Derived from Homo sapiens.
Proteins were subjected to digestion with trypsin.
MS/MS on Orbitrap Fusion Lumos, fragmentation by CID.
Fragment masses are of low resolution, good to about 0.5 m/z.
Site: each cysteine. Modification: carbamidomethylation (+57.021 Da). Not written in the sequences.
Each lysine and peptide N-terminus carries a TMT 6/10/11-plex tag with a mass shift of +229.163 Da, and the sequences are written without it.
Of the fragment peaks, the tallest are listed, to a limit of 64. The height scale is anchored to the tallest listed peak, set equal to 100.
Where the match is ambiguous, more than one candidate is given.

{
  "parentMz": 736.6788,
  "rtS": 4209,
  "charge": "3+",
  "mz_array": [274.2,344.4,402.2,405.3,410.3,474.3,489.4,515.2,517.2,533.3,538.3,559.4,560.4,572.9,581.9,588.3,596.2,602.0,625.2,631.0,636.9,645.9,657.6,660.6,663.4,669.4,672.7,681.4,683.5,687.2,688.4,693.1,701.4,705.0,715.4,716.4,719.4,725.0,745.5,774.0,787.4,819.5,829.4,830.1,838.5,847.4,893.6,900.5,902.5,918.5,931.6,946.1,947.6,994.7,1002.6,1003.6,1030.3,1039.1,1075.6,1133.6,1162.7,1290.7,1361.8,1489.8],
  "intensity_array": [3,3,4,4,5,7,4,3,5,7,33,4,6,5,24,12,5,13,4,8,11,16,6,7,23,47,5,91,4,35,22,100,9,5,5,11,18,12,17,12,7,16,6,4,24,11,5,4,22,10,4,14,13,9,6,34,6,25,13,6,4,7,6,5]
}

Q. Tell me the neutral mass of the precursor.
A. Multiplying (m/z − 1.00728) by 3 gives a neutral mass of 2207.015 Da.

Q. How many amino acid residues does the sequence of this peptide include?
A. A total of 18 residues.

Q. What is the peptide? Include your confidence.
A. MQAQMQQSQAQGEQSDAL
Confidence in the match: confident

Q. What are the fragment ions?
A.
- 405.3: y4
- 533.3: y5
- 719.4: y7
- 847.4: y8
- 918.5: y9
- 1133.6: y11
- 489.4: b2
- 560.4: b3
- 819.5: b5
- 947.6: b6
- 1075.6: b7
- 538.3: b7^2
- 1162.7: b8
- 581.9: b8^2
- 1290.7: b9
- 645.9: b9^2
- 1361.8: b10
- 681.4: b10^2
- 1489.8: b11
- 745.5: b11^2
- 774.0: b12^2
- 838.5: b13^2
- 902.5: b14^2
- 946.1: b15^2
- 1003.6: b16^2
- 1039.1: b17^2
- 701.4: y7-H2O
- 900.5: y9-H2O
- 636.9: b9-H2O^2
- 893.6: b14-H2O^2
- 994.7: b16-H2O^2